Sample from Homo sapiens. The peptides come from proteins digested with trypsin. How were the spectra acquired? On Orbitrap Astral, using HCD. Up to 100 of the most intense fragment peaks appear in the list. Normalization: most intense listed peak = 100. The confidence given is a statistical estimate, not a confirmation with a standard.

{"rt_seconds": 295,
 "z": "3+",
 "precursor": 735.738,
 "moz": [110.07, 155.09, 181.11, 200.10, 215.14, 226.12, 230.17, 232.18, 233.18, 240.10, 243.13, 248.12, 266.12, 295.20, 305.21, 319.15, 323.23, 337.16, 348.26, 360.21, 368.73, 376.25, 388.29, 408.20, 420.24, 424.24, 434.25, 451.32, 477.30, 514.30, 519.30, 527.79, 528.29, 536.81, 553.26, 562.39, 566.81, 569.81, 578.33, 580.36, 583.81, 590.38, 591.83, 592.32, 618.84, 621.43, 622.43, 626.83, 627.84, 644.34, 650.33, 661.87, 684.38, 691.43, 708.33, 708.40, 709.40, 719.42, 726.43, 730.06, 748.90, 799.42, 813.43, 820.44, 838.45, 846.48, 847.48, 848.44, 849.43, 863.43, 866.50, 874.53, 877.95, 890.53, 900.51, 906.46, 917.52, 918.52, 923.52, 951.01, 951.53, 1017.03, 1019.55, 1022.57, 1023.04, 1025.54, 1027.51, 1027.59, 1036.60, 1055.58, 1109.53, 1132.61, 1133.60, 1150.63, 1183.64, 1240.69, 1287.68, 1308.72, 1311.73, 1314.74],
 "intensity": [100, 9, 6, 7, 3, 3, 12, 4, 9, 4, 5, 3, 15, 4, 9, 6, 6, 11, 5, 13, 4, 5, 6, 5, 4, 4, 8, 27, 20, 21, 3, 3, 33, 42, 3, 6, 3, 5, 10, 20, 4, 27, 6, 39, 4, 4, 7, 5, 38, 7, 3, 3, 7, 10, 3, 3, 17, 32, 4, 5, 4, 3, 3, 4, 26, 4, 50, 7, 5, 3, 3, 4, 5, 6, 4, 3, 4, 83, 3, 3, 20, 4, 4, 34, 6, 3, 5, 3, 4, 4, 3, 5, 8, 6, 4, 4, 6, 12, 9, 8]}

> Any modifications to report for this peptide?
Yes, it has a TMTpro tag on the N-terminus and a TMTpro tag on K14.

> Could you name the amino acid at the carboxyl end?
Lysine, K.

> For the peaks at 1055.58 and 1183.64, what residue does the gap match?
The separation is 128.06, consistent with glutamine (Q) at residue mass 128.06.

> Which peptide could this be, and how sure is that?
- [+304.2071]-ATLEQAHQALEEEK[+304.2071] [near certain, 99%]

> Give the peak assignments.
* 451.32 = y1
* 580.36 = y2
* 709.40 = y3
* 838.45 = y4
* 951.53 = y5
* 1022.57 = y6
* 1150.63 = y7
* 1287.68 = y8
* 644.34 = y8(2+)
* 376.25 = b1
* 477.30 = b2
* 590.38 = b3
* 719.42 = b4
* 847.48 = b5
* 918.52 = b6
* 1055.58 = b7
* 528.29 = b7(2+)
* 1183.64 = b8
* 592.32 = b8(2+)
* 627.84 = b9(2+)
* 684.38 = b10(2+)
* 748.90 = b11(2+)
* 813.43 = b12(2+)
* 877.95 = b13(2+)
* 820.44 = y4-H2O
* 1132.61 = y7-H2O
* 1133.60 = y7-NH3
* 566.81 = y7-H2O(2+)
* 900.51 = b6-H2O
* 583.81 = b8-NH3(2+)
* 618.84 = b9-H2O(2+)
* 348.26 = a1
* 562.39 = a3
* 691.43 = a4
* 890.53 = a6
* 1027.59 = a7
* 730.06 = parent-NH3(3+)
* 200.10 = internal QA
* 215.14 = internal TL
* 243.13 = internal LE
* 266.12 = internal HQ
* 337.16 = internal QAH
* 408.20 = internal AHQA
* 110.07 = immonium H
* 305.21 = whole tag

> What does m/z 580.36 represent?
Peak m/z 580.36 -> y2: the last 2 residues (EK), charge 1+.

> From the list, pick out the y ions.
y1, y2, y3, y4, y5, y6, y7 and y8.